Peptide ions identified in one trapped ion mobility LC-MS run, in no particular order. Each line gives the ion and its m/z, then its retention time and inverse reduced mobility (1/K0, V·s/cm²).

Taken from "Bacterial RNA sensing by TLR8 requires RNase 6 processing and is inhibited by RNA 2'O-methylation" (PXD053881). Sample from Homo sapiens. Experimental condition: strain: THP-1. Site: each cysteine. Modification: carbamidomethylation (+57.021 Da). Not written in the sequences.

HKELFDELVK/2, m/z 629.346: 36.1 min, 1/K0 0.948
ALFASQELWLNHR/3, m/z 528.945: 66.2 min, 1/K0 0.816
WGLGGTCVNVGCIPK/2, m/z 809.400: 68.4 min, 1/K0 1.038
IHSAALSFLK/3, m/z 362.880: 41.8 min, 1/K0 0.708
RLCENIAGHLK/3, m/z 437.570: 15.0 min, 1/K0 0.739
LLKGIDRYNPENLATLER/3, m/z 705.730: 56.7 min, 1/K0 0.982
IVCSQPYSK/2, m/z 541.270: 9.9 min, 1/K0 0.862
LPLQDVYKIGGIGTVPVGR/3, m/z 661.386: 74.2 min, 1/K0 0.881
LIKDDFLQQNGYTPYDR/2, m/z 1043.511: 58.0 min, 1/K0 1.152
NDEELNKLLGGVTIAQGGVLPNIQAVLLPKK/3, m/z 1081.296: 89.1 min, 1/K0 1.109
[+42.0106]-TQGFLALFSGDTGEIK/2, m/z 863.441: 90.5 min, 1/K0 1.095
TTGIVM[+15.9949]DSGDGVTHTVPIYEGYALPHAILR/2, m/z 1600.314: 74.3 min, 1/K0 1.525
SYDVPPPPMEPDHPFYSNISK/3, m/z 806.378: 64.5 min, 1/K0 0.930
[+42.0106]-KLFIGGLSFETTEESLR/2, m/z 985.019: 83.1 min, 1/K0 1.183
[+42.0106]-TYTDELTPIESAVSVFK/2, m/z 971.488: 90.4 min, 1/K0 1.168
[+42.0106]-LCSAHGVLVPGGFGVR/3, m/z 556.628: 67.7 min, 1/K0 0.894
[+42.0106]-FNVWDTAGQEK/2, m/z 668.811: 71.6 min, 1/K0 0.948
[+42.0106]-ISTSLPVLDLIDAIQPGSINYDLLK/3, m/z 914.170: 95.4 min, 1/K0 1.017
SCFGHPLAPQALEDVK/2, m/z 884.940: 49.8 min, 1/K0 1.110
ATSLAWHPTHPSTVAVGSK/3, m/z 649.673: 31.3 min, 1/K0 0.886
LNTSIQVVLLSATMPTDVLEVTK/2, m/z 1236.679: 91.9 min, 1/K0 1.341
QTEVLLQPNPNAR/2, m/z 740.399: 34.8 min, 1/K0 1.023
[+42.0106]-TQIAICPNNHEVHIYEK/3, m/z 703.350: 45.3 min, 1/K0 0.876
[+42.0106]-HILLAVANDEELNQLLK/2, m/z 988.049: 86.7 min, 1/K0 1.195
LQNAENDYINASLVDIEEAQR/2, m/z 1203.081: 77.2 min, 1/K0 1.291
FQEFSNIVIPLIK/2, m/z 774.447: 86.0 min, 1/K0 1.089
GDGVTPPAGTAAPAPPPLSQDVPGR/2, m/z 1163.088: 59.4 min, 1/K0 1.224
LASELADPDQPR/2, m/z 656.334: 26.2 min, 1/K0 0.935
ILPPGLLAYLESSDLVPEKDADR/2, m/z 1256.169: 88.0 min, 1/K0 1.434
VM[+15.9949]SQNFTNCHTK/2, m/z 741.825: 7.3 min, 1/K0 0.978
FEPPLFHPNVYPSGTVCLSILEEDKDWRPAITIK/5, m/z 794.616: 85.5 min, 1/K0 1.079
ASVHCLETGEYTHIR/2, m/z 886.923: 27.3 min, 1/K0 1.127
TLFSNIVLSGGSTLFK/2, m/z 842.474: 87.6 min, 1/K0 1.117
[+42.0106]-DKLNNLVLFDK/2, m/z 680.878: 67.5 min, 1/K0 0.972
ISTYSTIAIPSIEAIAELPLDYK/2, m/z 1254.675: 93.5 min, 1/K0 1.338
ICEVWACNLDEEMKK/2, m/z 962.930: 57.5 min, 1/K0 1.184
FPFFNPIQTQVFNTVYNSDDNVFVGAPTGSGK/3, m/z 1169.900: 92.7 min, 1/K0 1.112
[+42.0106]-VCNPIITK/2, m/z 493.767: 34.8 min, 1/K0 0.823
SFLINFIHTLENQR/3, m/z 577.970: 87.2 min, 1/K0 0.837
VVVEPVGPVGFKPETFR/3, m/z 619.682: 64.3 min, 1/K0 0.888
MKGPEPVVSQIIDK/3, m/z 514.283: 47.3 min, 1/K0 0.744
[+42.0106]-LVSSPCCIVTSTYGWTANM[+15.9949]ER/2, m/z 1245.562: 81.5 min, 1/K0 1.279
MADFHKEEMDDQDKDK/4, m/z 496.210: 10.0 min, 1/K0 0.771
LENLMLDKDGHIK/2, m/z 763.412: 33.0 min, 1/K0 1.035
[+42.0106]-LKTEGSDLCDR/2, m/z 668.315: 17.0 min, 1/K0 0.964
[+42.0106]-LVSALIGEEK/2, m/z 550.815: 12.9 min, 1/K0 0.892
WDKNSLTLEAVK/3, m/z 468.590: 45.5 min, 1/K0 0.855
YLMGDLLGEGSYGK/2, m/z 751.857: 72.6 min, 1/K0 1.006
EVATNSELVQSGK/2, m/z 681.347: 16.6 min, 1/K0 0.969
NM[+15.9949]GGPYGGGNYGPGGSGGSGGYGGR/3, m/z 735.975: 26.1 min, 1/K0 0.875
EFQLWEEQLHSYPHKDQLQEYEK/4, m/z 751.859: 62.6 min, 1/K0 0.946
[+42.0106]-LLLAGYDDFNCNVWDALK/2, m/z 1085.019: 95.0 min, 1/K0 1.218
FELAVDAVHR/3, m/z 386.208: 41.7 min, 1/K0 0.745
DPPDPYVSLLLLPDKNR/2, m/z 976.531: 81.3 min, 1/K0 1.184
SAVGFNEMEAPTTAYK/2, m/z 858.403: 52.2 min, 1/K0 1.054
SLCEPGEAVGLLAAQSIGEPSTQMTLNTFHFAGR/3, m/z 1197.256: 87.5 min, 1/K0 1.127
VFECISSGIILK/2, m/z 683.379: 70.0 min, 1/K0 0.993